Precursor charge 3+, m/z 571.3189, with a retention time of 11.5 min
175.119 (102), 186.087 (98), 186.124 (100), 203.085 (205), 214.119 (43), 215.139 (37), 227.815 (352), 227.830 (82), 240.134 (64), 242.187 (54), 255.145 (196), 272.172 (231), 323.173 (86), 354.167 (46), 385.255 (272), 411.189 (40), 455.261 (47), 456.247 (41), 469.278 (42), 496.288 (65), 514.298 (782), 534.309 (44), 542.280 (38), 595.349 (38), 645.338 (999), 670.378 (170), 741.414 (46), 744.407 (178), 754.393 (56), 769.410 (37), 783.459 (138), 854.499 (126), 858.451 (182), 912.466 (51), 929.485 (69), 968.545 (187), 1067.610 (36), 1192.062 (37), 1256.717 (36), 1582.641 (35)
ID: LKEELGLANVMEIPR
Estimated probability: 0.99
Not ruled out: n/a
Molecular formula: C75H130N20O23S | Calculated monoisotopic mass: 1710.9338 Da | Explained intensity: 78% | Measured neutral mass: 1710.935 Da
Ions assigned: 175.119 [y1], 186.087 [internal AN], 186.124 [internal NV-CO], 214.119 [internal NV], 242.187 [b2], 255.145 [y2-NH3], 272.172 [y2], 323.173 [y5++], 385.255 [y3], 456.247 [y8-H2O++], 496.288 [y4-H2O], 514.298 [y4], 534.309 [b10++], 595.349 [b5-H2O], 645.338 [y5], 670.378 [b6], 744.407 [y6], 783.459 [b7], 854.499 [b8], 858.451 [y7], 912.466 [y8-NH3], 929.485 [y8], 968.545 [b9], 1067.610 [b10]

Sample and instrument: Digested with trypsin. MS/MS acquired on Orbitrap Exploris 240.